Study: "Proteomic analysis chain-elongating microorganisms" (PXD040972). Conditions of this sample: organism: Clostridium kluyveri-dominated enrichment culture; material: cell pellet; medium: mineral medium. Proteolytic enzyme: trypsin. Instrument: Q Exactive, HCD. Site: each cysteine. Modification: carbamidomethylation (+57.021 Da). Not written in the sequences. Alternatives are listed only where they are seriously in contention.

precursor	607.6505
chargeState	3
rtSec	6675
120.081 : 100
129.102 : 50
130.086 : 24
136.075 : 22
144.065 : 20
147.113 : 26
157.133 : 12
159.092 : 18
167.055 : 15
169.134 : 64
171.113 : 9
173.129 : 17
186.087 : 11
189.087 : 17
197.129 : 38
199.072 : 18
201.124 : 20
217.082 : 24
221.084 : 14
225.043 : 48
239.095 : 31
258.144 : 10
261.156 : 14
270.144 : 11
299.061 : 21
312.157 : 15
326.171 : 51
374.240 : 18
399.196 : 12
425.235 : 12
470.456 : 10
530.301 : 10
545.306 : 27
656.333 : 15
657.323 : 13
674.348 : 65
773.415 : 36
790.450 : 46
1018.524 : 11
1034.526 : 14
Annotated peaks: 147.113 = y1 | 374.240 = y3 | 545.306 = y5 | 773.415 = y7 | 1034.526 = y9 | 217.082 = b2 | 129.102 = y1-H2O | 130.086 = y1-NH3 | 657.323 = y6-NH3 | 199.072 = b2-H2O | 312.157 = b3-H2O | 189.087 = a2 | 171.113 = internal-LG | 173.129 = internal-LS-CO | 201.124 = internal-LS | 258.144 = internal-SLG | 399.196 = internal-GNNL | 120.081 = Imm-F
Candidate sequences:
- DTLSSLGINFVEGNNLK, good, 90%
Modified residues: none; Precursor mass error: -1.1 ppm; Backbone bonds with an ion: 6 of 16; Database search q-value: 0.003; Measured neutral mass: 1819.930 Da